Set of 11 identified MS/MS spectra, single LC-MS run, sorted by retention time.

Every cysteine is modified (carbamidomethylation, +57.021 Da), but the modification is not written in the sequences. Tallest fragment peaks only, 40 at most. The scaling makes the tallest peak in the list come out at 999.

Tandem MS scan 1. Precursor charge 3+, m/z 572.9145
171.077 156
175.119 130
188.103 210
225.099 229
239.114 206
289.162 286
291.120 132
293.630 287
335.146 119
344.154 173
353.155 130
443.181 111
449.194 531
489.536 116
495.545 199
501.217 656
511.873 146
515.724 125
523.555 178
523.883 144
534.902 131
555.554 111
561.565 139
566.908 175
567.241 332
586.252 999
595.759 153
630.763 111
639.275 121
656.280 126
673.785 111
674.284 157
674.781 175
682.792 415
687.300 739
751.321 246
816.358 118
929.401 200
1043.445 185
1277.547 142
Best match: NTHSSFNNQTHCGGR - very strong, 99%
Ion assignments: y1 = 175.119; y3 = 289.162; y4 = 449.194; y4++ = 225.099; y5 = 586.252; y5++ = 293.630; y6 = 687.300; y6++ = 344.154; y8 = 929.401; y9 = 1043.445; y10++ = 595.759; y11 = 1277.547; y11++ = 639.275; y12++ = 682.792; y13++ = 751.321; y13+++ = 501.217; y14+++ = 534.902; b3 = 353.155; b6 = 674.284; b9++ = 515.724; y11-NH3++ = 630.763; y12-H2O++ = 673.785; b3-H2O = 335.146; b6-H2O = 656.280; b8-NH3++ = 443.181; a2 = 188.103; precursor-H2O+++ = 566.908; precursor-NH3+++ = 567.241; int TH = 239.114

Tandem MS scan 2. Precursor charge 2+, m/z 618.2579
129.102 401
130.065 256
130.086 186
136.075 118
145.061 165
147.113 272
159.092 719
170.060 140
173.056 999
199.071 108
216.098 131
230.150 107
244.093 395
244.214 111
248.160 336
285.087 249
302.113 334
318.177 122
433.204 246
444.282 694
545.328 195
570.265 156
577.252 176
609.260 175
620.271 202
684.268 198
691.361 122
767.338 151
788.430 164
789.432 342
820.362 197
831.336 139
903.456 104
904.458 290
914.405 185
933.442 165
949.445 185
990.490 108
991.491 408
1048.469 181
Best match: QEFFCETM[Oxidation]K - strong, 85%
Ion assignments: y1 = 147.113; y5 = 684.268; y6 = 831.336; y1-H2O = 129.102; y1-NH3 = 130.086; y2-CH4SO = 230.150; y5-CH4SO = 620.271; y6-CH4SO = 767.338; y7-CH4SO = 914.405; precursor-H2O++ = 609.260
Further peaks fit a co-eluting peptide: DGASDGWTPVTK (2+), giving b2 = 173.056; b3 = 244.093; y2 = 248.160; y4 = 444.282; y5 = 545.328; y7 = 788.430; y8 = 903.456; y9 = 990.490

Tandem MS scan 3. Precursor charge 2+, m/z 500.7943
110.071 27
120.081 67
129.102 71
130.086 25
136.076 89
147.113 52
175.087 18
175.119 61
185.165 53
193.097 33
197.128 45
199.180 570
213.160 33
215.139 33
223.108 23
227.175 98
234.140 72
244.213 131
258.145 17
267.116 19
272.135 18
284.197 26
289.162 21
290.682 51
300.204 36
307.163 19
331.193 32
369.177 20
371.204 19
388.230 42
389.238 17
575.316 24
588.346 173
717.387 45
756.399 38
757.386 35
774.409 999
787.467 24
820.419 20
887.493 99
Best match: LIGESIVNR - very strong, 99%
Ion assignments: y1 = 175.119; y2 = 289.162; y3 = 388.230; y5 = 588.346; y6 = 717.387; y7 = 774.409; y8 = 887.493; b2 = 227.175; b3 = 284.197; y2-NH3 = 272.135; y3-NH3 = 371.204; y7-H2O = 756.399; y7-NH3 = 757.386; a2 = 199.180; int IV-CO = 185.165; int IV = 213.160

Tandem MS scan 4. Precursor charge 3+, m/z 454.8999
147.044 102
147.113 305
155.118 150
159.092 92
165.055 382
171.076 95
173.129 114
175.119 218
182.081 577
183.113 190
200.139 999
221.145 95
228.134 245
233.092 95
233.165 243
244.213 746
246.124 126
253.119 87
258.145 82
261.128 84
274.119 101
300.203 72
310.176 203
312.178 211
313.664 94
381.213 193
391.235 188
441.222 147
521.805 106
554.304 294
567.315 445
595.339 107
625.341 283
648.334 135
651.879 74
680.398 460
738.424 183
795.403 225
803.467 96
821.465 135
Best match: YNSLM[Oxidation]LAIEHR - very strong, 99%
Ion assignments: y1 = 175.119; y2 = 312.178; y3 = 441.222; y4 = 554.304; y5 = 625.341; y6 = 738.424; y7-CH4SO = 821.465

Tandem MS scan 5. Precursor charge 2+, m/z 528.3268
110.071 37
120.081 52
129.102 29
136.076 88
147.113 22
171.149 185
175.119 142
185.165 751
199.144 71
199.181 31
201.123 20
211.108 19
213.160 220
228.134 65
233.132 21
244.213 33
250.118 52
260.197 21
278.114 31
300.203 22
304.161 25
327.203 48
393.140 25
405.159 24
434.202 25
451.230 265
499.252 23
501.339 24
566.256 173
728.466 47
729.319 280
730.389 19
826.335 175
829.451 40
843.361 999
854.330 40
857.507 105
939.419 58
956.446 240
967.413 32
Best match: VVEGAVAAVIK - strong, 90%
Ion assignments: y1 = 147.113; y2 = 260.197; y5 = 501.339; y8 = 728.466; y9 = 857.507; b2 = 199.144; y1-H2O = 129.102; a2 = 171.149
Further peaks fit a co-eluting peptide: VLNYDFER (2+), giving y1 = 175.119; b2 = 213.160; y2 = 304.161; b3 = 327.203; y3 = 451.230; y4 = 566.256; y5 = 729.319; y6 = 843.361; y7 = 956.446

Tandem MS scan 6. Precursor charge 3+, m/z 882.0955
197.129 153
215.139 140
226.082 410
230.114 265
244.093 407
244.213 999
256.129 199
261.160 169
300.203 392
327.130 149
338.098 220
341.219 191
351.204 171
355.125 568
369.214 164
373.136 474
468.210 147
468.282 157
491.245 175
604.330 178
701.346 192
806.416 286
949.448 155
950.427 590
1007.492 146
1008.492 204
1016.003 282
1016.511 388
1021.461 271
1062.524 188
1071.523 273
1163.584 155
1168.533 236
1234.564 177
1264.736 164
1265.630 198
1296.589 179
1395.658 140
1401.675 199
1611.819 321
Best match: ENELQGNTFPIHTTLTEDITNEK - strong, 90%
Ion assignments: y4 = 491.245; y5 = 604.330; y8 = 949.448; y9 = 1062.524; y10 = 1163.584; y12 = 1401.675; y12++ = 701.346; y14 = 1611.819; y14++ = 806.416; y18++ = 1016.003; b2 = 244.093; b3 = 373.136; y18-NH3++ = 1007.492; y19-NH3++ = 1071.523; b2-H2O = 226.082; b3-H2O = 355.125; b4-H2O = 468.210; int TL-H2O = 197.129; int TL = 215.139; y18++ isotope = 1016.511

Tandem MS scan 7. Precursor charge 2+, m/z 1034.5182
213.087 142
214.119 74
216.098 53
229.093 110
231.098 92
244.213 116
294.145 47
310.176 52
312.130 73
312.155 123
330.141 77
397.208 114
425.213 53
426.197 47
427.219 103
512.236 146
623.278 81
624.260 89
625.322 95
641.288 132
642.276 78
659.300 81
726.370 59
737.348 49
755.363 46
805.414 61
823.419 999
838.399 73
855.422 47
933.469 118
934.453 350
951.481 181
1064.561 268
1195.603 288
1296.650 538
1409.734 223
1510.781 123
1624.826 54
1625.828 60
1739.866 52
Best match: ETVNNTLTMIQPTLDSYK - very strong, 99%
Ion assignments: y2 = 310.176; y3 = 397.208; y4 = 512.236; y5 = 625.322; y6 = 726.370; y7 = 823.419; y8 = 951.481; y9 = 1064.561; y10 = 1195.603; y11 = 1296.650; y12 = 1409.734; y13 = 1510.781; y14 = 1624.826; b2 = 231.098; b6 = 659.300; y7-H2O = 805.414; y8-H2O = 933.469; y8-NH3 = 934.453; b2-H2O = 213.087; b3-H2O = 312.155; b4-H2O = 426.197; b6-H2O = 641.288; b6-NH3 = 642.276; b7-NH3 = 755.363; b8-H2O = 855.422; int VN = 214.119; int NT = 216.098; int NN = 229.093; int NNT-H2O = 312.130; int NNT = 330.141; int PTLD = 427.219; y14 isotope = 1625.828

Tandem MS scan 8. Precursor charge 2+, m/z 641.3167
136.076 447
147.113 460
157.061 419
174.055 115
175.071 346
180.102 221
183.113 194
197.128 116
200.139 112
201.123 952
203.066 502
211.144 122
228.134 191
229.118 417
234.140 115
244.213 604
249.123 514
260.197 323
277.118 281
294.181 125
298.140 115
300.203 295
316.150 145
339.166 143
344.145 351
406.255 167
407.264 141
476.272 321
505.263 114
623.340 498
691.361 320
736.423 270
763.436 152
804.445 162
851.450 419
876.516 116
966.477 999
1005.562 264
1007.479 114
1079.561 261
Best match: SDIDDIFSELK - very strong, 99%
Ion assignments: y1 = 147.113; y2 = 260.197; y4 = 476.272; y5 = 623.340; y6 = 736.423; y7 = 851.450; y8 = 966.477; y9 = 1079.561; b2 = 203.066; b3 = 316.150; b3-H2O = 298.140; a2 = 175.071; int DID = 344.145
Further peaks fit a co-eluting peptide: FEELNLELFK (2+), giving b2 = 277.118; y2 = 294.181; y3 = 407.264; y6 = 763.436; y7 = 876.516; y8 = 1005.562

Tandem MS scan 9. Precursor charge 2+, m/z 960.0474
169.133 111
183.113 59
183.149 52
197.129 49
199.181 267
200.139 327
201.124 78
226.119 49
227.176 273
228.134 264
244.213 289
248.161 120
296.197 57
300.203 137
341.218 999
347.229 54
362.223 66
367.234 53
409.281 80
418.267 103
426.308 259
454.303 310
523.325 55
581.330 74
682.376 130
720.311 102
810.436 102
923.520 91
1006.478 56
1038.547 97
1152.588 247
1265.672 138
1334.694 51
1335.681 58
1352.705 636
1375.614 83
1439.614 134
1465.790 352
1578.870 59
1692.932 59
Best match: LINIISLNDIQTYAVTK - very strong, 99%
Ion assignments: y2 = 248.161; y3 = 347.229; y4 = 418.267; y5 = 581.330; y6 = 682.376; y7 = 810.436; y8 = 923.520; y9 = 1038.547; y10 = 1152.588; y11 = 1265.672; y12 = 1352.705; y13 = 1465.790; y14 = 1578.870; y15 = 1692.932; b2 = 227.176; b3 = 341.218; b4 = 454.303; y12-H2O = 1334.694; y12-NH3 = 1335.681; a2 = 199.181; a4 = 426.308; int IS-H2O = 183.113; int IN-CO = 200.139; int IS = 201.124; int IN = 228.134

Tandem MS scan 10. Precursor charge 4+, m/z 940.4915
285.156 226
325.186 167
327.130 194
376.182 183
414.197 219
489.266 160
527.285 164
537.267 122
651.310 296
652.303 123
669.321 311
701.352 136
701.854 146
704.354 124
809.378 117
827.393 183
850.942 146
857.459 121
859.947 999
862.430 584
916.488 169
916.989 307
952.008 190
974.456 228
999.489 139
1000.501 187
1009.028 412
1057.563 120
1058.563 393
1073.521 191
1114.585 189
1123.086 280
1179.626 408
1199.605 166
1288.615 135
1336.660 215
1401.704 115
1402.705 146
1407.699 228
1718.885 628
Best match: ETNPNISAFVSQIIEVNALPTIAHSIHPFEINDK - very strong, 99%
Ion assignments: y3 = 376.182; y4 = 489.266; y7 = 862.430; y8 = 999.489; y10 = 1199.605; y11 = 1336.660; y12 = 1407.699; y12++ = 704.354; y15 = 1718.885; y15++ = 859.947; y16++ = 916.488; y17++ = 952.008; y18++ = 1009.028; y19++ = 1058.563; y20++ = 1123.086; y21++ = 1179.626; b6 = 669.321; b8 = 827.393; b9 = 974.456; b10 = 1073.521; b12 = 1288.615; b13 = 1401.704; y15-H2O++ = 850.942; b3-H2O = 327.130; b6-H2O = 651.310; b8-H2O = 809.378; int VNA = 285.156; int PNI = 325.186; int EVNA = 414.197; y16++ isotope = 916.989; b13 isotope = 1402.705

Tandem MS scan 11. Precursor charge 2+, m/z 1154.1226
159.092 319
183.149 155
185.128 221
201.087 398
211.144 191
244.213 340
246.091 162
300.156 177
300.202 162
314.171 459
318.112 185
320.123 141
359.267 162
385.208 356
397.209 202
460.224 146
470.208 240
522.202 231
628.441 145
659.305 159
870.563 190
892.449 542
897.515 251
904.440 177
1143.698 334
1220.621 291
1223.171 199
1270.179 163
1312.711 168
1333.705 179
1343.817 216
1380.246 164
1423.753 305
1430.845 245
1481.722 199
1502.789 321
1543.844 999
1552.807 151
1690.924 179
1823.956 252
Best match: AELAVDDYSSLSSVLEGIVLVK - strong, 90%
Ion assignments: y3 = 359.267; y6 = 628.441; y8 = 870.563; y11 = 1143.698; y13 = 1343.817; y14 = 1430.845; y17 = 1823.956; b2 = 201.087; b3 = 314.171; b4 = 385.208; y16-H2O = 1690.924; int LEG = 300.156

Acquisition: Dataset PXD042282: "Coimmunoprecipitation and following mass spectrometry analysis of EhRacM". In terms of species, the sample is from Entamoeba histolytica HM-1:IMSS. Sample details: strain: HM-1:IMSS; material: trophozoites; genotype: empty vector (pEhEx-HA mock); treatment: DSP crosslinking; medium: BIS medium; extract: anti-HA co-immunoprecipitation eluate. The protease used was trypsin. The mass spectrometer was Orbitrap Fusion Lumos.